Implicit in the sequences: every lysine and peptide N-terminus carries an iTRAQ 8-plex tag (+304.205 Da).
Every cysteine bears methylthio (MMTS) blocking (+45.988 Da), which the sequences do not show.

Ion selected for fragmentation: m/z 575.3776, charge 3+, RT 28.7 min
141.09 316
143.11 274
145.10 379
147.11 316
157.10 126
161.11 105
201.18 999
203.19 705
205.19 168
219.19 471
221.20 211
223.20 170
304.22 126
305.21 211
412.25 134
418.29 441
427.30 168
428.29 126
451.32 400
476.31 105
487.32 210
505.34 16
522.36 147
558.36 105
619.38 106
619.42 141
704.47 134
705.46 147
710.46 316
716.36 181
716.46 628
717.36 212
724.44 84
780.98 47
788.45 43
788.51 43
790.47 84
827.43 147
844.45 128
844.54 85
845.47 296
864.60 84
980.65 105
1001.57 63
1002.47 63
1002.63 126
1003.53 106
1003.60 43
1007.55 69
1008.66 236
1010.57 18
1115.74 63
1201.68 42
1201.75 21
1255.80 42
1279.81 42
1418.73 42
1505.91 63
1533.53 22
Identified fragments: 451.32 y1; 522.36 y2; 619.42 y3; 716.46 y4; 418.29 b1; 505.34 b2; 1008.66 b4; 487.32 b2-H2O; 558.36 b3-H2O; 1255.80 b7-H2O
Rank 1: LSAKPPAK
How sure: secure, 99%
Modified residues: only the fixed ones
Molecular formula: C58[13C]21H138N19[15N]3O19
Calculated monoisotopic mass: 1723.1124 Da
Matched intensity: 23%
Bonds covered: 6 of 7
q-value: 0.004
Residues the ladder does not order: A3-K4

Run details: Sample from Homo sapiens. Cell lysate proteins digested and fractionated (apparently cation exchange, CEX fractions); 85 min LC gradient on a TripleTOF 5600. Conditions of this sample: strain: Calu-3; material: cells. Peptides were generated by digestion with trypsin. Mass spectrometer: TripleTOF 5600.